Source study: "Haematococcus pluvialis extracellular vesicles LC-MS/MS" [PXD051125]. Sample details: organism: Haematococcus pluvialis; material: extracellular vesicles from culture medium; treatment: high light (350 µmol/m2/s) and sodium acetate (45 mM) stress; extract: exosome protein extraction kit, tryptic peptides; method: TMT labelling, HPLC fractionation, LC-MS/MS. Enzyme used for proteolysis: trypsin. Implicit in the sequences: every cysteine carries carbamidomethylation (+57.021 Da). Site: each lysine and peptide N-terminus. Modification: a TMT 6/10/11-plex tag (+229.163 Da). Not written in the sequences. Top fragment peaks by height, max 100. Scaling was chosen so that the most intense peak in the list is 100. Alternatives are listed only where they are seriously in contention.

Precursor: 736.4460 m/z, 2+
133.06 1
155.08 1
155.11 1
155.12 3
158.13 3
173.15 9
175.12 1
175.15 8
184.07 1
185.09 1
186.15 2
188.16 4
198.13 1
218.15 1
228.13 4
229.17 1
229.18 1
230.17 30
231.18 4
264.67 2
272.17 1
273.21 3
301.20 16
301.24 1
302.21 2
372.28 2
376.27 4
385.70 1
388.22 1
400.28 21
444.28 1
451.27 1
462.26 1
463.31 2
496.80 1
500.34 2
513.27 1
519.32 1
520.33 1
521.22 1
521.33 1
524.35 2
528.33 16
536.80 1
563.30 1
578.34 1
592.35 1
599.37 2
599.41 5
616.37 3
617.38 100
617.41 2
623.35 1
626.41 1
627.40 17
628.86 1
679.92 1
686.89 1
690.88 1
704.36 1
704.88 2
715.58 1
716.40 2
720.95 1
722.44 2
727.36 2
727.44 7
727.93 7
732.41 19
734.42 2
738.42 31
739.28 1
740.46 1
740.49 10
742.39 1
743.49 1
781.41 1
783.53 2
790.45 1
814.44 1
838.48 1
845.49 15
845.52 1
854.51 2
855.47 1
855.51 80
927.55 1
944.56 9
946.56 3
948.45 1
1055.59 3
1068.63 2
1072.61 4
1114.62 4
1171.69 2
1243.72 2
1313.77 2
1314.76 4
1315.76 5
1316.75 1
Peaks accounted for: 376.27 [y1 +K], 463.31 [y2 +S], 520.33 [y3 +G], 617.38 [y4 +P], 732.41 [y5 +D], 845.49 [y6 +L], 944.56 [y7 +V], 1072.61 [y8 +Q], 1171.69 [y9 +V], 301.20 [b1 +A], 400.28 [b2 +V], 528.33 [b3 +Q], 627.40 [b4 +V], 740.49 [b5 +L], 855.51 [b6 +D], 599.37 [y4-18], 1055.59 [y8-17], 838.48 [b6-17], 273.21 [a1], 372.28 [a2], 500.34 [a3], 599.41 [a4], 727.44 [prec-18(2+)], 727.93 [prec-17(2+)], 228.13 [internal-VQ], 230.17 [cleaved tag]
Peptide candidates:
- AVQVLDPGSK, 0.99
PTMs: only the fixed ones
Chemical formula: C60[13C]8H116N14[15N]2O19
Mass error: -2.5 ppm
Explained intensity: 69%
Backbone bonds with an ion: 9 of 9
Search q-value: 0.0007
Measured neutral mass: 1470.877 Da
Stretches of unproven order: none